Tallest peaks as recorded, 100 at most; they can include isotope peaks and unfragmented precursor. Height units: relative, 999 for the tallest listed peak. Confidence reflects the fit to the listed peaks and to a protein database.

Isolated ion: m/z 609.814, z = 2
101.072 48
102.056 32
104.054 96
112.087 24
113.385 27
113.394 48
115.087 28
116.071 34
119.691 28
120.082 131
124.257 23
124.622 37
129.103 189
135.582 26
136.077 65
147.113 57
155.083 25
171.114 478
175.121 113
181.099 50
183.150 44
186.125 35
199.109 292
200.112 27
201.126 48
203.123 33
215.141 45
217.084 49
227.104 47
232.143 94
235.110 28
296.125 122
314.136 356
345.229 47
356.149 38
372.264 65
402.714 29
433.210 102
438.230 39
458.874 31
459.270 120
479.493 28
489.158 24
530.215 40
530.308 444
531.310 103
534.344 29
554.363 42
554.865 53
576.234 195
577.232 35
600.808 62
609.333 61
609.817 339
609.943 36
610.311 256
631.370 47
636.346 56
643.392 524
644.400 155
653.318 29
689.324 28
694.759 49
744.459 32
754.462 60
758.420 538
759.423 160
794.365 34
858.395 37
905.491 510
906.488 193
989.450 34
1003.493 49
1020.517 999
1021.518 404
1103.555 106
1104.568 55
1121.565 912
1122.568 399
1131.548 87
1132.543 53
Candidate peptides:
1. PTDFDLANIGR (0.99)
Modified residues: none
Calculated mass: 1217.6041 Da
Matched intensity: 76%
Precursor neutral mass: 1217.613 Da
Order taken from the database: none
Peaks accounted for:
  112.087 imm(R-NH3)
  120.082 imm(F)
  171.114 a2
  175.121 y1
  181.099 b2-H2O
  199.109 b2
  200.112 b2 iso1
  217.084 internal TD
  232.143 y2
  296.125 b3-H2O
  314.136 b3
  345.229 y3
  459.270 y4
  530.308 y5
  531.310 y5 iso1
  576.234 b5
  577.232 b5 iso1
  600.808 p-H2O++
  609.817 p++
  643.392 y6
  644.400 y6 iso1
  689.324 b6
  758.420 y7
  759.423 y7 iso1
  905.491 y8
  906.488 y8 iso1
  1003.493 y9-NH3
  1020.517 y9
  1021.518 y9 iso1
  1103.555 y10-H2O
  1121.565 y10
  1122.568 y10 iso1

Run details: Recorded for this sample: material: cells; genotype: wild type; treatment: electron donor: ethanol; dose: 20 mM; medium: sulfate basal medium with cobalt and vitamin B12; time: mid-exponential phase. Peptides were produced with trypsin as the protease. Acquisition details: instrument Orbitrap Exploris 480, fragmentation HCD.